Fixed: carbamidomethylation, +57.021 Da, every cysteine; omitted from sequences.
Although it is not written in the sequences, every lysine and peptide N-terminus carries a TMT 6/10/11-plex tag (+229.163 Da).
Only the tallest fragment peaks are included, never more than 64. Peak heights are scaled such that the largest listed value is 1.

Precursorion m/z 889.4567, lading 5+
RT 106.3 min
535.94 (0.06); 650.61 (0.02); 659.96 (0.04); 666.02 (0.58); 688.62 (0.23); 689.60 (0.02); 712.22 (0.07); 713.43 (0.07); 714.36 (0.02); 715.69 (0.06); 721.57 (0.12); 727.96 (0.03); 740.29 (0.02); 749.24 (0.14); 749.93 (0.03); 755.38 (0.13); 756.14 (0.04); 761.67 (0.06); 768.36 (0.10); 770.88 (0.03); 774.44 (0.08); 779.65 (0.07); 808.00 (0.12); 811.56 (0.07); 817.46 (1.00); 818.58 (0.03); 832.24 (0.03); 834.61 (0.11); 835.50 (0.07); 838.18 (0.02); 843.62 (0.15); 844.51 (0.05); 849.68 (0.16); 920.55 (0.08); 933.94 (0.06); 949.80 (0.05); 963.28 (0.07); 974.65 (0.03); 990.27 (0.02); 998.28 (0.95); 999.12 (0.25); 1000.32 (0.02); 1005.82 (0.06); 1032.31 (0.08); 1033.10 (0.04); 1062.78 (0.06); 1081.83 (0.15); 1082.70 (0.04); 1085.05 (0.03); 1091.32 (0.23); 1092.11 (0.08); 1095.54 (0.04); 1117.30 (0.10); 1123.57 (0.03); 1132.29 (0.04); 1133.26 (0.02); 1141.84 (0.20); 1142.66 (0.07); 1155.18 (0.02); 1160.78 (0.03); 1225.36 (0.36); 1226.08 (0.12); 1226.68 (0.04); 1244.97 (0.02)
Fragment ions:
817.46,b20+++ or b5-NH3
834.61,b5
835.50,b5 M+1
843.62,y13++ or b21-H2O+++
849.68,b21+++
998.28,y16++
1032.31,b16++
1081.83,b17++
1091.32,y18++
1095.54,b7
1117.30,y29+++
1141.84,y19++
1160.78,b19++
1225.36,b20++
Call: VYNLDFNPPHVHGIDDVTGEPLVQQEDDKPEAVAAR
How sure: 99%
Mods: only the fixed ones
Error: -1.7 ppm
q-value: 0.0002
Protein match: Adenylate kinase 4, mitochondrial (AK4, P27144)
Residues: 135-170
Organism: Homo sapiens
Observed mass: 4442.247 Da
Order not fixed by the main ion series: V1-D5, F6-N7, P8-D16, L22-R36

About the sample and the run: The sample was taken from Homo sapiens. Recorded for this sample: fraction: 2. Digest: trypsin. Which instrument and fragmentation? Orbitrap Fusion Lumos and CID. Fragment masses are of low resolution, good to about 0.5 m/z.